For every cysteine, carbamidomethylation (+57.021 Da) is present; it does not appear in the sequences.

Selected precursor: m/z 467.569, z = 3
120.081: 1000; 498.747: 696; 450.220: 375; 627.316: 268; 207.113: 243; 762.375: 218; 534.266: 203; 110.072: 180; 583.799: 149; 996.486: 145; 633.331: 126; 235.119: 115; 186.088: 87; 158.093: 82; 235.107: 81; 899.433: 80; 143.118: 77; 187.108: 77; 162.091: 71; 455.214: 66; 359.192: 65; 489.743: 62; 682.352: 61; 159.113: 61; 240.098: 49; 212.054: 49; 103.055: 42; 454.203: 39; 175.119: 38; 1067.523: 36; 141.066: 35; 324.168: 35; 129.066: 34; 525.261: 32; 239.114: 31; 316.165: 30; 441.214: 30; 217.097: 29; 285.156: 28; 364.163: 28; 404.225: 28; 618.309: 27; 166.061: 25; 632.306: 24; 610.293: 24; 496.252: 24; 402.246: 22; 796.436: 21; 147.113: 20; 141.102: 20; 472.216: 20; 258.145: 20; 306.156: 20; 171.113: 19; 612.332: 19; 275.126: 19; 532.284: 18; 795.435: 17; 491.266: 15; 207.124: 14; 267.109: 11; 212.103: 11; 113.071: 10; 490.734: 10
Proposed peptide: FSVAPHETQTQR, very high, 99%
Modifications: none
Calculated monoisotopic mass: 1399.6844 Da
Explained intensity: 83%
Bond coverage: 10 of 11
Source protein: E3 ubiquitin-protein ligase RNF180 (RNF180, Q86T96)
Residues: 295-306
Taxon: Homo sapiens
Neutral mass: 1399.685 Da
Order taken from the database: T10-Q11
Assigned peaks:
175.119 y1
404.225 y3
532.284 y4
633.331 y5
762.375 y6
899.433 y7
450.220 y7^2
996.486 y8
498.747 y8^2
1067.523 y9
534.266 y9^2
583.799 y10^2
627.316 y11^2
235.107 b2
158.093 y1-NH3
441.214 y7-H2O^2
489.743 y8-H2O^2
525.261 y9-H2O^2
618.309 y11-H2O^2
217.097 b2-H2O
316.165 b3-H2O
207.113 a2
143.118 int VA-CO
159.113 int SV-CO
171.113 int VA
187.108 int SV
207.124 int PH-CO
235.119 int PH
239.114 int HE-CO
258.145 int SVA
267.109 int HE
306.156 int APH
364.163 int PHE
110.072 Imm-H
120.081 Imm-F

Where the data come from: The sample was sourced from Homo sapiens. Recorded for this sample: strain: U2OS; material: cells; method: Q Exactive HF; fraction: F3. Protease for the digest: trypsin. Precursor fragmentation: HCD.